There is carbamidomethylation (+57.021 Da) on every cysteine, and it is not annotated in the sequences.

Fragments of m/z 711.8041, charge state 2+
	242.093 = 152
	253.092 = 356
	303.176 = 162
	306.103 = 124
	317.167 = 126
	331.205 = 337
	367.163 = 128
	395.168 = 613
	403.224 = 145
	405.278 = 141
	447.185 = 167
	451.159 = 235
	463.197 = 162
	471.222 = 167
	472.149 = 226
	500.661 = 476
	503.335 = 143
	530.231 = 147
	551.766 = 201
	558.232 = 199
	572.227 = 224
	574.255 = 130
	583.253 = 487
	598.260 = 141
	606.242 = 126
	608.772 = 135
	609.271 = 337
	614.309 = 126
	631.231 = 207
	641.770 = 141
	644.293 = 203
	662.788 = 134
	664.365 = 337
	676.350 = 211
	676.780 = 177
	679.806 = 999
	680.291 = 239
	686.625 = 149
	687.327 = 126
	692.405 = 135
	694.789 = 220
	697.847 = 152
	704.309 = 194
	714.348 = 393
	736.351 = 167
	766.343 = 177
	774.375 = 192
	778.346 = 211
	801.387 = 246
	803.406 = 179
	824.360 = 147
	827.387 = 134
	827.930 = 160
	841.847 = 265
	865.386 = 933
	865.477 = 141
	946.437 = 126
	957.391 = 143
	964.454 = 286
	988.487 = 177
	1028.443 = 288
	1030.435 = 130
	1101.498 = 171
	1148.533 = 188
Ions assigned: 679.81 [p-CH4SO++] | 865.39 [y7] | 395.17 [b4] | 583.25 [y9++] | 714.35 [y6-CH4SO] | 1028.44 [y8] | 801.39 [y7-CH4SO] | 778.35 [y6] | 558.23 [b5] | 1101.50 [y9-CH4SO] | 303.18 [y2] | 530.23 [a5] | 574.26 [y9-H2O++]
Proposed sequence: AADHYSEQM[Oxidation]AQR, probability 0.90
Elemental formula: C57H87N19O22S; Error: -4.0 ppm; Explained intensity: 34%; Backbone bonds with an ion: 5 of 11; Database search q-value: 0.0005; Neutral mass: 1421.594 Da

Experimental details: Organism(s): Mus musculus. Conditions of this sample: material: spleen macrophages; health: beta-thalassemia; genotype: Hbbth3/+ (heterozygous beta1/beta2 globin deletion). The protease here was trypsin. Run on timsTOF Pro 2.